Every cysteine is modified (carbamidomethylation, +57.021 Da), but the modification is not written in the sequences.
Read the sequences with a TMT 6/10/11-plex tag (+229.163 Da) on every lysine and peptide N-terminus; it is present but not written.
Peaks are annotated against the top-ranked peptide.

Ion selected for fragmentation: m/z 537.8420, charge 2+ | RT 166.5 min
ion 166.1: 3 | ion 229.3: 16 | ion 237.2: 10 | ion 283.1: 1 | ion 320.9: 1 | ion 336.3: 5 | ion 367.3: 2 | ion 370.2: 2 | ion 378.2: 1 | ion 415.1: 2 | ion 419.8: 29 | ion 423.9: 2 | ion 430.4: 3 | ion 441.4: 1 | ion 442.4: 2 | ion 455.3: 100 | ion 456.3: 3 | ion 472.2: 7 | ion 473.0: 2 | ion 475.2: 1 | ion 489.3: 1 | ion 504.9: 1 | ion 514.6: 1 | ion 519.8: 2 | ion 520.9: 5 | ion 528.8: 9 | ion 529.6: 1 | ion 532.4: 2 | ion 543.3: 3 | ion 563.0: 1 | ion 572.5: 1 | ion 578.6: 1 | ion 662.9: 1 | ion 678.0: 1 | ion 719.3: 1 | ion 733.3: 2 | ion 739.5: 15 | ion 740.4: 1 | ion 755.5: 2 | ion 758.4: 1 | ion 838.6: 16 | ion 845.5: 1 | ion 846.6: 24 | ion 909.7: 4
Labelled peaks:
ion	m/z
y1	166.1
y2	237.2
y3	336.3
b2	430.4
parent-H2O++	528.8
b3	543.3
b5	739.5
b5 M+1	740.4
b6	838.6
b7	909.7
Peptide matches:
1. SLLPVVAF [secure, 99%]
Modified residues: only the fixed ones; Molecular formula: C50[13C]4H88N9[15N]O12; Calculated monoisotopic mass: 1073.6688 Da; Mass error: +0.6 ppm; Intensity explained: 24%; Cleavages seen: 5 of 7; Protein match: DExH-box ATP-dependent RNA helicase DExH11 (PAPYR_3810, A0ABQ8UNQ2); Location: 719-726; Cleavage: one end was not made by the enzyme

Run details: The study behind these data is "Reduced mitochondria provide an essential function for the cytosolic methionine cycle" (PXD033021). Species: Paratrimastix pyriformis. Sample conditions: material: cells; tmt channels: differential centrifugation subcellular fractions (LOPIT). Protein cleavage by trypsin. Run on Orbitrap Fusion, fragmented with CID. Low-resolution MS/MS; allow 0.5 m/z on fragment masses.